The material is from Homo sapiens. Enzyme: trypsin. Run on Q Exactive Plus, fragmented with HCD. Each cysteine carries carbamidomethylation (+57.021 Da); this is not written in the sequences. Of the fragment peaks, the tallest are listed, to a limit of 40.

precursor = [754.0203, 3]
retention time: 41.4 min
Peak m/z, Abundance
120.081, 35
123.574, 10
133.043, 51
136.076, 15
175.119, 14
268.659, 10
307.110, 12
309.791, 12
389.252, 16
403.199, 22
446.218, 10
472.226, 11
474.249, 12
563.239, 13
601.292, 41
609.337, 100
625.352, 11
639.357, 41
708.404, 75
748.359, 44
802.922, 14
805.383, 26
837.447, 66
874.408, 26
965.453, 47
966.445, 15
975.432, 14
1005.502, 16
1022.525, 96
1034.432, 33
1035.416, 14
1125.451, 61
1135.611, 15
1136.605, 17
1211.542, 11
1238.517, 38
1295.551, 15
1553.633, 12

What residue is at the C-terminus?
It is arginine (R).

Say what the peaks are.
175.119 is y_1 +R; 389.252 is y_3 +TI; 609.337 is y_5 +GY; 708.404 is y_6 +V; 837.447 is y_7 +E; 1022.525 is y_9 +GQ; 1135.611 is y_10 +L; 601.292 is b_5; 748.359 is b_6 +F; 805.383 is b_7 +G; 403.199 is b_7^2; 1125.451 is b_9 +CC; 1238.517 is b_10 +L; 1295.551 is b_11 +G; 474.249 is y_8-18^2; 1005.502 is y_9-17; 120.081 is b_2-17^2; 133.043 is imm(C(cam)); 136.076 is imm(Y); 1136.605 is y_10 13C

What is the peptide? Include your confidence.
RVSEEFGCCLGQEVGYTIR
Certainty: 99%

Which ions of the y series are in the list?
y1, y3, y5, y6, y7, y9 and y10.

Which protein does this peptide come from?
ATP-dependent RNA helicase DHX8 (DHX8, Q14562), residues 629 to 647.

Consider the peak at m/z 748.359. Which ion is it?
The signal at m/z 748.359 corresponds to b_6, namely the first 6 residues (RVSEEF), charge 1+.

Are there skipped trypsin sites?
Missed after R1; count 1.